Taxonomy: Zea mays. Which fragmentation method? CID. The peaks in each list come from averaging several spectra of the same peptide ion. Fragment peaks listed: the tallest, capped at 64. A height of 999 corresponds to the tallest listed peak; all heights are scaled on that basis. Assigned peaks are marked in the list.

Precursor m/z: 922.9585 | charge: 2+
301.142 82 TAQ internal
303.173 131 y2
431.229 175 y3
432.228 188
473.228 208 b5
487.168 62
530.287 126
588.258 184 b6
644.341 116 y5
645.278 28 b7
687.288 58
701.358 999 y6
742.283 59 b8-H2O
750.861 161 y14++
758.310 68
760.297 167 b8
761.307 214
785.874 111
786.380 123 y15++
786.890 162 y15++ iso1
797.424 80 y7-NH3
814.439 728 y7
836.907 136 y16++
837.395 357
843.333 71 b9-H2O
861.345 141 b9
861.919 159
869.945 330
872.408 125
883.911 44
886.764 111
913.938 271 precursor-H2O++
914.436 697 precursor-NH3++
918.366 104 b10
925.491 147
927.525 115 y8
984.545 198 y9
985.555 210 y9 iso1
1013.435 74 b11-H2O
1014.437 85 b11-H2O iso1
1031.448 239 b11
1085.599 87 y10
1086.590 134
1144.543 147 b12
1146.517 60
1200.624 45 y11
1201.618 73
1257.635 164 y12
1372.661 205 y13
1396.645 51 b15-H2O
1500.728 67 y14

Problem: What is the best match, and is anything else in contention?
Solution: TATAQDGDTGILGNVQQR [0.99]

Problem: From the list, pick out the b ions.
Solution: b5, b6, b7, b8, b9, b10, b11 and b12.

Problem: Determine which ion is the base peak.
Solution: m/z 701.358 is y6: the last 6 residues (GNVQQR), charge 1+.

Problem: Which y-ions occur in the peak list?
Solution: y2, y3, y5, y6, y7, y8, y9, y10, y11, y12, y13, y14, y15 and y16.